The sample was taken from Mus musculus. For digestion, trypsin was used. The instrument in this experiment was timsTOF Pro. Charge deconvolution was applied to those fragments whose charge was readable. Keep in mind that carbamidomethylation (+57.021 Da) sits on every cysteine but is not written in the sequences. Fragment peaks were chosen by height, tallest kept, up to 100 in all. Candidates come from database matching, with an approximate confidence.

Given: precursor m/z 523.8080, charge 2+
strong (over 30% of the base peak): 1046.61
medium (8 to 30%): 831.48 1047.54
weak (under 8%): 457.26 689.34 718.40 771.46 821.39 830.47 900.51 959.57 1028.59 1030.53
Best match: SKLEK(hib)VEK 85%
Modifications: hydroxyisobutyrylation on K5
Monoisotopic mass: 1045.6019 Da
Precursor error: -0.5 ppm
Bond coverage: 5 of 7
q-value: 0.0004
Protein: Unconventional myosin-XVIIIa (Myo18a, Q9JMH9)
Residues whose order the peaks leave open: E4-V6
Peak annotations: 1046.61 is prec, 831.48 is y(6), 718.40 is y(5), 900.51 is b(7), 959.57 is y(7), 771.46 is b(6)